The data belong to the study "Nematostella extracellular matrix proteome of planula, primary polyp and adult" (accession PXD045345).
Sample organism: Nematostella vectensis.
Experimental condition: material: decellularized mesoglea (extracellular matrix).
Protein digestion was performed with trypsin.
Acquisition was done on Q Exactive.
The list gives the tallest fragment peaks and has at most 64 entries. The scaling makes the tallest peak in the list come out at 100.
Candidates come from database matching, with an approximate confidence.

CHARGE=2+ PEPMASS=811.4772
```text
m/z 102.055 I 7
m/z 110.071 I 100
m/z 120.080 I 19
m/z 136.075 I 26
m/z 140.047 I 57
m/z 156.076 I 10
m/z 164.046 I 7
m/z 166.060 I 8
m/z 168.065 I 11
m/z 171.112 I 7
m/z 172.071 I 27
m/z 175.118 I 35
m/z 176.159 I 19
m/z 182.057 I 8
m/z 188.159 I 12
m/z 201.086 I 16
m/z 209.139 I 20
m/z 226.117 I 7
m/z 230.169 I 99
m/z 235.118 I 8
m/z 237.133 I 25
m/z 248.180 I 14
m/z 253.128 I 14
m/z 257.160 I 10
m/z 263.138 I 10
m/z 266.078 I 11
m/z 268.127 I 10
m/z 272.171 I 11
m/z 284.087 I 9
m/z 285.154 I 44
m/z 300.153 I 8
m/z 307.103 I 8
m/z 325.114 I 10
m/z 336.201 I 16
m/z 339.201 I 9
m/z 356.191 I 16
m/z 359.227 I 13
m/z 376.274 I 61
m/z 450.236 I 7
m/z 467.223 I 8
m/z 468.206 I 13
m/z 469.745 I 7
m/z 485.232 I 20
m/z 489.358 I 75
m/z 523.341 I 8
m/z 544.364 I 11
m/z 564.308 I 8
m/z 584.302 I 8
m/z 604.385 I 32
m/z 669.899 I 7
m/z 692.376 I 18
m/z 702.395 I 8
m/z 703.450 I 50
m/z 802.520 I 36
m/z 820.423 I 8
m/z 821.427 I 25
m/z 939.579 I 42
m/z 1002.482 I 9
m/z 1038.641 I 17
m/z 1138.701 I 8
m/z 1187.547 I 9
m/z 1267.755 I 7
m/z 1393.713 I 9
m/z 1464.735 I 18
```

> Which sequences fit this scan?
NGLAEVVHVVDLK[TMT6plex]
Confidence: confident, 99%

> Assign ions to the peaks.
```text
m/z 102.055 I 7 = imm E
m/z 110.071 I 100 = imm H
m/z 120.080 I 19 = ?
m/z 136.075 I 26 = ?
m/z 140.047 I 57 = ?
m/z 156.076 I 10 = ?
m/z 164.046 I 7 = ?
m/z 166.060 I 8 = ?
m/z 168.065 I 11 = ?
m/z 171.112 I 7 = internal GL
m/z 172.071 I 27 = b_2
m/z 175.118 I 35 = ?
m/z 176.159 I 19 = ?
m/z 182.057 I 8 = ?
m/z 188.159 I 12 = ?
m/z 201.086 I 16 = internal AE
m/z 209.139 I 20 = internal VH-CO
m/z 226.117 I 7 = ?
m/z 230.169 I 99 = intact tag
m/z 235.118 I 8 = ?
m/z 237.133 I 25 = internal VH
m/z 248.180 I 14 = ?
m/z 253.128 I 14 = ?
m/z 257.160 I 10 = a_3
m/z 263.138 I 10 = ?
m/z 266.078 I 11 = ?
m/z 268.127 I 10 = b_3-NH3
m/z 272.171 I 11 = ?
m/z 284.087 I 9 = ?
m/z 285.154 I 44 = b_3
m/z 300.153 I 8 = internal AEV
m/z 307.103 I 8 = ?
m/z 325.114 I 10 = ?
m/z 336.201 I 16 = internal VVH
m/z 339.201 I 9 = ?
m/z 356.191 I 16 = b_4
m/z 359.227 I 13 = ?
m/z 376.274 I 61 = y_1
m/z 450.236 I 7 = ?
m/z 467.223 I 8 = b_5-H2O
m/z 468.206 I 13 = b_5-NH3
m/z 469.745 I 7 = ?
m/z 485.232 I 20 = b_5
m/z 489.358 I 75 = y_2
m/z 523.341 I 8 = ?
m/z 544.364 I 11 = ?
m/z 564.308 I 8 = ?
m/z 584.302 I 8 = b_6
m/z 604.385 I 32 = y_3
m/z 669.899 I 7 = ?
m/z 692.376 I 18 = ?
m/z 702.395 I 8 = ?
m/z 703.450 I 50 = y_4
m/z 802.520 I 36 = y_5
m/z 820.423 I 8 = b_8
m/z 821.427 I 25 = ?
m/z 939.579 I 42 = y_6
m/z 1002.482 I 9 = ?
m/z 1038.641 I 17 = y_7
m/z 1138.701 I 8 = ?
m/z 1187.547 I 9 = ?
m/z 1267.755 I 7 = ?
m/z 1393.713 I 9 = ?
m/z 1464.735 I 18 = ?
```

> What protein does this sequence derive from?
Uncharacterized protein (NEMVEDRAFT_v1g211304, A7SF37), residues 2886 to 2898.